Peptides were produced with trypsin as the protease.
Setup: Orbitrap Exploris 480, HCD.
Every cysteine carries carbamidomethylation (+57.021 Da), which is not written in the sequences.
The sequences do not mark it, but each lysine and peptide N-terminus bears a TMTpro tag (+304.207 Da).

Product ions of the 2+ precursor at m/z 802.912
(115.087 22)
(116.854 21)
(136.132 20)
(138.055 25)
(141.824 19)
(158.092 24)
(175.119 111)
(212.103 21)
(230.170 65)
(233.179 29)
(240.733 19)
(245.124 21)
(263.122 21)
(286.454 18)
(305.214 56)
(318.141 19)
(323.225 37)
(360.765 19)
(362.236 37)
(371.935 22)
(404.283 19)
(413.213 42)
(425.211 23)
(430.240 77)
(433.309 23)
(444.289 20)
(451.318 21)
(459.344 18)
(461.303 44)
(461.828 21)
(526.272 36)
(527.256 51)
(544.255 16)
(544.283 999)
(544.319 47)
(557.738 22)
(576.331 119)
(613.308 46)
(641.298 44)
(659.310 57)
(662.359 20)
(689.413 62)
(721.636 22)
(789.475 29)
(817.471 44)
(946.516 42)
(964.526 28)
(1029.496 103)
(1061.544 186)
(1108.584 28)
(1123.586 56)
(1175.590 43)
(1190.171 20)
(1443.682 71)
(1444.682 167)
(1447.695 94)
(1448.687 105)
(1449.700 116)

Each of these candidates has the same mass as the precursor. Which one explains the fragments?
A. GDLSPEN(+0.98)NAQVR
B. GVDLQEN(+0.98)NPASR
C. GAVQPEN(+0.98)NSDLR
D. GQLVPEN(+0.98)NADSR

Which one? B, GVDLQEN(+0.98)NPASR.

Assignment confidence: confident
Labelled peaks:
  158.092 y(1)-NH3
  175.119 y(1)
  212.103 internal NP
  245.124 y(2)-NH3
  305.214 whole tag
  362.236 b(1)
  413.213 y(4)-NH3
  430.240 y(4)
  433.309 a(2)
  461.303 b(2)
  526.272 y(5)-H2O
  527.256 y(5)-NH3
  544.283 y(5)
  576.331 b(3)
  641.298 y(6)-H2O
  659.310 y(6)
  689.413 b(4)
  789.475 a(5)
  817.471 b(5)
  946.516 b(6)
  1029.496 y(9)
  1061.544 b(7)
  1175.590 b(8)